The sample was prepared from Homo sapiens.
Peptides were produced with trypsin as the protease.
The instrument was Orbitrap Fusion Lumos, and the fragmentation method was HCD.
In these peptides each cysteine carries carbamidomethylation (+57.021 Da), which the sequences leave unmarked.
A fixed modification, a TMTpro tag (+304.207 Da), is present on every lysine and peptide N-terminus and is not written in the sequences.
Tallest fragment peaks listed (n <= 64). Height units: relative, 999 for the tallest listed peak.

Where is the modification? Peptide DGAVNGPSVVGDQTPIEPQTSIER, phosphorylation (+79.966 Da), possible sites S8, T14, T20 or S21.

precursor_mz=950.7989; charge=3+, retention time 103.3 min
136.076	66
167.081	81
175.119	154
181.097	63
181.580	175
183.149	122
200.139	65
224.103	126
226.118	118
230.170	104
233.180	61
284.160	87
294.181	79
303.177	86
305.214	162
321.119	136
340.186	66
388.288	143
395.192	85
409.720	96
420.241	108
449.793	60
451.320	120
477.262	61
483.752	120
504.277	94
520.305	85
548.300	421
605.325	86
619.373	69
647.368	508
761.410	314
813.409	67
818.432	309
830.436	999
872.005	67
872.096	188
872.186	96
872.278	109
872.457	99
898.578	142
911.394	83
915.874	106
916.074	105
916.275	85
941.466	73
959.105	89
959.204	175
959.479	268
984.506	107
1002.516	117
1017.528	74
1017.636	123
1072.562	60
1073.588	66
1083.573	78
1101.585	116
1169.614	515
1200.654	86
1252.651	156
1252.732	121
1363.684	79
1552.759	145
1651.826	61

Assigned site T14: DGAVNGPSVVGDQT[Phospho]PIEPQTSIER. What is seen for b8 at 1002.516, b9 at 1101.585 and b10 at 1200.654 fits T14 and does not fit S8. The signal assigned to y7 at 830.436, y8 at 959.479 and y10 at 1169.614 is compatible with T14 and not with T20. The evidence from y7 at 830.436, y8 at 959.479 and y10 at 1169.614 fits T14 and not S21.

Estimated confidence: confident, 99%
Peak annotations: 175.119 y1 | 504.277 y4 | 605.325 y5 | 830.436 y7 | 959.479 y8 | 1072.562 y9 | 1169.614 y10 | 420.241 b1 | 477.262 b2 | 548.300 b3 | 647.368 b4 | 761.410 b5 | 818.432 b6 | 1002.516 b8 | 1101.585 b9 | 1200.654 b10 | 813.409 y7-NH3 | 941.466 y8-H2O | 1252.651 y11-H3PO4 | 1552.759 y14-H3PO4 | 1651.826 y15-H3PO4 | 984.506 b8-H2O | 1083.573 b9-H2O | 520.305 a3 | 619.373 a4 | 1073.588 a9 | 226.118 int(PQ) | 284.160 int(PSV) | 340.186 int(PIE) | 305.214 tag ion